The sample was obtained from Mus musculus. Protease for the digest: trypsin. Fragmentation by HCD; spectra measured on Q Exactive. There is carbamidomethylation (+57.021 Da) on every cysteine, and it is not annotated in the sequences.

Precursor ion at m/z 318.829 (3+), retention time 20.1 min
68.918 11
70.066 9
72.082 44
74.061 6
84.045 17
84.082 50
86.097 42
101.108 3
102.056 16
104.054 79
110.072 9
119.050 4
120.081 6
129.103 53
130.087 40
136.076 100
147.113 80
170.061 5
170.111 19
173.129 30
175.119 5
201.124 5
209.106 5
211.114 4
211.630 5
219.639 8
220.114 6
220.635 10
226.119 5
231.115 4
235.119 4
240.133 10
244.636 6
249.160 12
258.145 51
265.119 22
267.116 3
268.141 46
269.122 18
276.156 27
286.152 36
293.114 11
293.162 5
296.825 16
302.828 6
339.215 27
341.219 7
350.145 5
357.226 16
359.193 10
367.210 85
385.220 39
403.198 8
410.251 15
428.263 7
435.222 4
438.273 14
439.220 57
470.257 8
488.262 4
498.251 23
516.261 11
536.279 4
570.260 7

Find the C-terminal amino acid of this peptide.
It is lysine (K).

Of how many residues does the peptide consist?
Length: 7 residues.

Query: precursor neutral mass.
Subtract 1.00728 from the m/z and multiply the result by 3: 953.465 Da.

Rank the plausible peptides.
ERVMYEK, firm

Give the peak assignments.
72.082 is imm V, 74.061 is y1^2, 84.045 is imm E-H2O, 84.082 is imm K-NH3, 101.108 is imm K, 102.056 is a1, 104.054 is imm M, 129.103 is y1-H2O, 130.087 is y1-NH3, 136.076 is imm Y, 147.113 is y1, 220.114 is y3^2, 231.115 is internal VM, 258.145 is y2-H2O, 265.119 is internal YE-CO, 268.141 is b2-H2O, 269.122 is b2-NH3, 276.156 is y2, 286.152 is b2, 293.114 is internal YE, 357.226 is a3, 367.210 is b3-H2O, 385.220 is b3, 439.220 is y3, 488.262 is a4, 498.251 is b4-H2O, 516.261 is b4, 570.260 is y4

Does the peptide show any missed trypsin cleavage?
No cut occurred after R2, so the count is 1.

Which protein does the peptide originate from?
Tubulin-specific chaperone A (Tbca, P48428), residues 22 to 28.

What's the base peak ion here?
You are looking at imm Y at m/z 136.076, which corresponds to the immonium ion of tyrosine.

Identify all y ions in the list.
y1, y2, y3 and y4.